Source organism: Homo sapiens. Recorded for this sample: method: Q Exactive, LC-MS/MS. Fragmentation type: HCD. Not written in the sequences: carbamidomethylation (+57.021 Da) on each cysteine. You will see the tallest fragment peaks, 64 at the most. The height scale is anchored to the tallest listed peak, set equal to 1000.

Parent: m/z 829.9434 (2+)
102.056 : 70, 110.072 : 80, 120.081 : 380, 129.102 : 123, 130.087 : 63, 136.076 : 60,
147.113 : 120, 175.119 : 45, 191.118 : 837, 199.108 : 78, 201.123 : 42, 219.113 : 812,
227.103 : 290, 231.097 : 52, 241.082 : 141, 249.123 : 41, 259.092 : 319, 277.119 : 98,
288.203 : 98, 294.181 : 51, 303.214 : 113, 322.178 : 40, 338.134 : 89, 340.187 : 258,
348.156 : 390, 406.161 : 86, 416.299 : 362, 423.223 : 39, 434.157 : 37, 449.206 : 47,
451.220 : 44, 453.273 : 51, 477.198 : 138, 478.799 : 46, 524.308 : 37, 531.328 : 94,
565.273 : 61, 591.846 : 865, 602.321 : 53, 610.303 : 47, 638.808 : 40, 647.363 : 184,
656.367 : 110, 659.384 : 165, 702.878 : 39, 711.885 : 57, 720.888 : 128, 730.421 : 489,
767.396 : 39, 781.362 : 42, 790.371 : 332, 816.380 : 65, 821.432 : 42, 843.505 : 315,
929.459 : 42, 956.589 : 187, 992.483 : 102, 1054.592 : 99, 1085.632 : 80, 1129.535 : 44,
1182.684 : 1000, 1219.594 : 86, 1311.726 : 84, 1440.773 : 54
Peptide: AFEEPELLAQDIRK (prob. 0.99)
Elemental formula: C74H119N19O24; Monoisotopic mass: 1657.8675 Da; Matched intensity: 85%; Bonds covered: 12 of 13; Species: Homo sapiens; Order not fixed by the main ion series: A1-F2
Annotation:
102.056 : 70 = E immonium, 110.072 : 80 = ?, 120.081 : 380 = F immonium, 129.102 : 123 = y1-H2O+, 130.087 : 63 = y1-NH3+, 136.076 : 60 = ?,
147.113 : 120 = y1+, 175.119 : 45 = ?, 191.118 : 837 = a2+, 199.108 : 78 = EP-CO internal, 201.123 : 42 = ?, 219.113 : 812 = b2+,
227.103 : 290 = EP internal, 231.097 : 52 = EE-CO internal, 241.082 : 141 = EE-H2O internal, 249.123 : 41 = FE-CO internal, 259.092 : 319 = EE internal, 277.119 : 98 = FE internal,
288.203 : 98 = ?, 294.181 : 51 = ?, 303.214 : 113 = y2+, 322.178 : 40 = PEL-H2O internal, 338.134 : 89 = ?, 340.187 : 258 = PEL internal,
348.156 : 390 = b3+, 406.161 : 86 = FEE internal, 416.299 : 362 = y3+, 423.223 : 39 = ?, 434.157 : 37 = ?, 449.206 : 47 = a4+,
451.220 : 44 = ?, 453.273 : 51 = PELL internal, 477.198 : 138 = b4+, 478.799 : 46 = y8++, 524.308 : 37 = PELLA internal, 531.328 : 94 = y4+,
565.273 : 61 = ?, 591.846 : 865 = y10++, 602.321 : 53 = ?, 610.303 : 47 = ?, 638.808 : 40 = ?, 647.363 : 184 = y11-H2O++,
656.367 : 110 = y11++, 659.384 : 165 = y5+, 702.878 : 39 = ?, 711.885 : 57 = y12-H2O++, 720.888 : 128 = y12++, 730.421 : 489 = y6+,
767.396 : 39 = ?, 781.362 : 42 = ?, 790.371 : 332 = ?, 816.380 : 65 = b7+, 821.432 : 42 = p-NH3++, 843.505 : 315 = y7+,
929.459 : 42 = b8+, 956.589 : 187 = y8+, 992.483 : 102 = ?, 1054.592 : 99 = ?, 1085.632 : 80 = y9+, 1129.535 : 44 = ?,
1182.684 : 1000 = y10+, 1219.594 : 86 = ?, 1311.726 : 84 = y11+, 1440.773 : 54 = y12+